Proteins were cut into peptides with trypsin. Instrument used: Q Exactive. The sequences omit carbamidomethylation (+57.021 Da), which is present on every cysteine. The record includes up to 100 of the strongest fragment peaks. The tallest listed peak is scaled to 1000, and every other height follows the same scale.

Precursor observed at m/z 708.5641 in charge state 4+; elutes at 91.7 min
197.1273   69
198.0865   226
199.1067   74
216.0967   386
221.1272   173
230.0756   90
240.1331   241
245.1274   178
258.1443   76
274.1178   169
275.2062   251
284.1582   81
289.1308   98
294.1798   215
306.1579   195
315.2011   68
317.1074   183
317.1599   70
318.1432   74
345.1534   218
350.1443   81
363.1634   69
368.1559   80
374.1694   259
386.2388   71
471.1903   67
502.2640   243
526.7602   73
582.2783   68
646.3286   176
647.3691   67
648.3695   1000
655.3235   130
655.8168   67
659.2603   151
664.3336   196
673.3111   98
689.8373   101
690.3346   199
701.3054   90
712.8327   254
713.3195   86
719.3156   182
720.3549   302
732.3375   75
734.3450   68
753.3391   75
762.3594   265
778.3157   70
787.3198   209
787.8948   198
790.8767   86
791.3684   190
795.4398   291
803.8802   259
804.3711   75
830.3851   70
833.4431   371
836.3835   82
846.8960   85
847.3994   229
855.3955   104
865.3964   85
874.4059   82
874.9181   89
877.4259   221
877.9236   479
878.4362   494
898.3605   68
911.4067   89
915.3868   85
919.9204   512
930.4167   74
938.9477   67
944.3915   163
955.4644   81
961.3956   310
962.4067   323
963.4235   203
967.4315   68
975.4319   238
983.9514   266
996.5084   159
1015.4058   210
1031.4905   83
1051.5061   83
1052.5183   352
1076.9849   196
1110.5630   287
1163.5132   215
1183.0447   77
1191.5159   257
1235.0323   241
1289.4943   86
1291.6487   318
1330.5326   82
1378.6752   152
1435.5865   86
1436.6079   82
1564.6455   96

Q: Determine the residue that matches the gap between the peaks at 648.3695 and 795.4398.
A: Gap: 147.0703 | Match: phenylalanine (F) | Residue mass: 147.0684

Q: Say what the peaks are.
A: {"b2-H2O": 198.0865, "b2": 216.0967, "int. GGD": 230.0756, "y2": 275.2062, "int. SGGD": 317.1074, "b3-H2O": 345.1534, "b3": 363.1634, "int. PFE": 374.1694, "y3-H2O": 386.2388, "int. PFEK": 502.2640, "y8 2+": 526.7602, "y9-NH3 2+": 582.2783, "y5": 648.3695, "int. PCFPFE": 778.3157, "y12 2+": 790.8767, "y6": 795.4398, "y13-NH3 2+": 846.8960, "y13 2+": 855.3955, "y14-NH3 2+": 911.4067, "y14 2+": 919.9204, "y7": 955.4644, "y15-NH3 2+": 975.4319, "y15 2+": 983.9514, "y8": 1052.5183, "y16 2+": 1076.9849, "y19 2+": 1191.5159, "y20 2+": 1235.0323}

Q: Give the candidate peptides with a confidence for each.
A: NTFSGGDWQEEERDQPCFPFEKK
Probability correct: 99%

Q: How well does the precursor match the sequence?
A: The calculated m/z is 708.5646, so the error is -0.7 ppm.

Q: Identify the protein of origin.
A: Galectin domain-containing protein (MEDL_66897, A0A8S3VNS3), residues 514 to 536 (shared; other genes: 1).